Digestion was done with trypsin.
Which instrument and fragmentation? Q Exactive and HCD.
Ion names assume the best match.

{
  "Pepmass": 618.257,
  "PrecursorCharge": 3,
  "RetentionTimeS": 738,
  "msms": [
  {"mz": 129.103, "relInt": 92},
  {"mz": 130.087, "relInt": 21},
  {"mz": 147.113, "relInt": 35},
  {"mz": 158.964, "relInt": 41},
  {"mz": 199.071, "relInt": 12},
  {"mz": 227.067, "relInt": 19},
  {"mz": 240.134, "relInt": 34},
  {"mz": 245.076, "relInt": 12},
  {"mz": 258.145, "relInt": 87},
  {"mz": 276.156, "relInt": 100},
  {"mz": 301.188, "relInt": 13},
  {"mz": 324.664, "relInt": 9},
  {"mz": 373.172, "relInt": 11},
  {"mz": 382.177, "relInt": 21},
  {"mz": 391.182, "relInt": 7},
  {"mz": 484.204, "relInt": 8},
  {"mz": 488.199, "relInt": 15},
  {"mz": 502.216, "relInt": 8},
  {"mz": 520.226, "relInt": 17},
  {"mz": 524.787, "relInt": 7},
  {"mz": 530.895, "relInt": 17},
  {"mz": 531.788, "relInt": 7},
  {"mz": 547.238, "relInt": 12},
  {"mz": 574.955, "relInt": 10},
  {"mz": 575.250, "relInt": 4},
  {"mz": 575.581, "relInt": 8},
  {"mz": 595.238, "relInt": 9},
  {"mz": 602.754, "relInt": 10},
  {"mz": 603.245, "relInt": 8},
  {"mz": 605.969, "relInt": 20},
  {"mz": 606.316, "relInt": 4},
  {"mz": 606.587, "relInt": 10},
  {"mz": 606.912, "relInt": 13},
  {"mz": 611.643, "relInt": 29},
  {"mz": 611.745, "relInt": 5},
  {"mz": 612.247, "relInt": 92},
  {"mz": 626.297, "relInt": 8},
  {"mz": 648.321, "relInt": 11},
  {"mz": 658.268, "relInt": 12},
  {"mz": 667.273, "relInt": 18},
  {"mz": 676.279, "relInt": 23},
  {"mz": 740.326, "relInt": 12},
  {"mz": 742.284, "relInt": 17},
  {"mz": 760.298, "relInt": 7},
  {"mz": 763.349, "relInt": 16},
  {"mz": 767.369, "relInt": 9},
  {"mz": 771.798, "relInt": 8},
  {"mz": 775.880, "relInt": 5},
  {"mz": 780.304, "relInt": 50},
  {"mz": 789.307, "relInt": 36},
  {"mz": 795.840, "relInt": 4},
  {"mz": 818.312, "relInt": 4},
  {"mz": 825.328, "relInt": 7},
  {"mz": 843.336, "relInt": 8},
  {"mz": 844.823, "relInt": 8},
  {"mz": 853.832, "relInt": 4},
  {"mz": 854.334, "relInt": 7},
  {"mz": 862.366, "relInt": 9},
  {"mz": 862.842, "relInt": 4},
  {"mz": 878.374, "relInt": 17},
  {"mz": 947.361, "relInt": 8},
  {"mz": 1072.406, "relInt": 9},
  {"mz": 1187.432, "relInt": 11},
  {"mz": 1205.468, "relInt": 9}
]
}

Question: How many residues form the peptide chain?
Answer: The peptide is 15 residues long.

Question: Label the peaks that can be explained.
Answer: 129.10: y1-H2O | 130.09: y1-NH3 | 147.11: y1 | 227.07: b2-H2O | 245.08: b2 | 258.15: y2-H2O | 276.16: y2 | 324.66: y5++ | 373.17: y3-H2O | 382.18: y6++ | 391.18: y3 | 484.20: b4-H2O | 488.20: b8++ | 502.22: b4 | 520.23: y4 | 547.24: y9++ | 602.75: y10-H2O++ | 603.25: y10-NH3++ | 612.25: prec-H2O+++ | 648.32: y5 | 658.27: b11-H2O++ | 667.27: b11++ | 676.28: y11++ | 740.33: y12++ | 742.28: b6-H2O | 760.30: b6 | 763.35: y6 | 780.30: b13-H2O++ | 789.31: b13++ | 795.84: y13-H2O++ | 843.34: b7-H2O | 844.82: b14-H2O++ | 853.83: b14++ | 854.33: b14++ isotope | 862.37: y14++ | 878.37: y7 | 1072.41: b9-H2O | 1187.43: b10-H2O

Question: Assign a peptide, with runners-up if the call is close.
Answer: EDEKEETNDDKEDEK 99%